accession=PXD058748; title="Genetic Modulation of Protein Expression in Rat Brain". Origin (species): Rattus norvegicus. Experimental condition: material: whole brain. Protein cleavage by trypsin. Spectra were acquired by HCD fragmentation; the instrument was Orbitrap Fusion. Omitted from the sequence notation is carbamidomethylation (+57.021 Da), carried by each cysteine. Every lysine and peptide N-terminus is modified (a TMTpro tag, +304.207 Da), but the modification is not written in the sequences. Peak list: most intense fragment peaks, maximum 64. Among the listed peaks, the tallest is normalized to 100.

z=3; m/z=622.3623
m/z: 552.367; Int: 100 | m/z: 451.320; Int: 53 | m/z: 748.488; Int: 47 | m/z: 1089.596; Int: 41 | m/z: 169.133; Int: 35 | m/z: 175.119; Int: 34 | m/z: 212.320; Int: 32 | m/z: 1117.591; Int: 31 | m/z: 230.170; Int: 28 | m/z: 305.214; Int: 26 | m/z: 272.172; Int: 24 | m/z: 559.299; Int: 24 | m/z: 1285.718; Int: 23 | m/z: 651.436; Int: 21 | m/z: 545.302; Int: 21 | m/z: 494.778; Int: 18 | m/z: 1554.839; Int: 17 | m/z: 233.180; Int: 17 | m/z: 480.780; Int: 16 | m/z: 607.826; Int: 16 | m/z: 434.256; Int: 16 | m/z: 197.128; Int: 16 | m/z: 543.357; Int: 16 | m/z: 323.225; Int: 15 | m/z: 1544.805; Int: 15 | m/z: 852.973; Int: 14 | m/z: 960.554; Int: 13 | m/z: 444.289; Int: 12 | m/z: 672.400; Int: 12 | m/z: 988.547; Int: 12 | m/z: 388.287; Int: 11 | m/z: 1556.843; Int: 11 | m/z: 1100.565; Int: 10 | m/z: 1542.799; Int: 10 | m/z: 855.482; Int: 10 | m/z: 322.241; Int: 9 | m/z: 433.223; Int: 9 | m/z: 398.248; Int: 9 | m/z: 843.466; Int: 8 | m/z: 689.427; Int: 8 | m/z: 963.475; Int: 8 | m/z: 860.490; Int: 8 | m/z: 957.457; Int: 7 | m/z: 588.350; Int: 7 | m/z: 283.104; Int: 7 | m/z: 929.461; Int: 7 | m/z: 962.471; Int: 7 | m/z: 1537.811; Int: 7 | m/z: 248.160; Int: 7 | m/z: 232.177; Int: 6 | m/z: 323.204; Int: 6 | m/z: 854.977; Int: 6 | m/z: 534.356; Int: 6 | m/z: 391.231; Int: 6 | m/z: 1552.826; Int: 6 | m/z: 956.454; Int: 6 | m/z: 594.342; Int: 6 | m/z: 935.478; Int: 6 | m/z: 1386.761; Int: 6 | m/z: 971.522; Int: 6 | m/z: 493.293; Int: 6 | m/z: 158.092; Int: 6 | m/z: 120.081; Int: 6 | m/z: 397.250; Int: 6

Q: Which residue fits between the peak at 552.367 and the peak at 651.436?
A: Gap: 99.069 | Match: valine (V) | Residue mass: 99.068

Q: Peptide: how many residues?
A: A total of 11 residues.

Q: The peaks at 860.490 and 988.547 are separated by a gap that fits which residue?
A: Difference 128.057, in line with glutamine (Q) (residue mass 128.059).

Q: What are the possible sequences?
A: RVENGQEPVTK (0.99)

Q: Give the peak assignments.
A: 305.21 = whole tag, 451.32 = y1+, 494.78 = b6++, 534.36 = y2-H2O+, 543.36 = b2-NH3+, 552.37 = y2+, 559.30 = b7++, 607.83 = b8++, 651.44 = y3+, 672.40 = b3-NH3+, 689.43 = b3+, 748.49 = y4+, 843.47 = b5-NH3+, 860.49 = b5+, 960.55 = a6+, 971.52 = b6-NH3+, 988.55 = b6+, 1089.60 = a7+, 1100.57 = b7-NH3+, 1117.59 = b7+, 1386.76 = y10-H2O+

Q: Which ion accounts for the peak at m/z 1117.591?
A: The ion observed at m/z 1117.591 is b7+. It represents the first 7 residues (RVENGQE), charge 1+.

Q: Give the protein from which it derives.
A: Double-stranded RNA-specific adenosine deaminase (Adar, P55266), residues 358 to 368.

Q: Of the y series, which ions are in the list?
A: y1, y2, y3 and y4.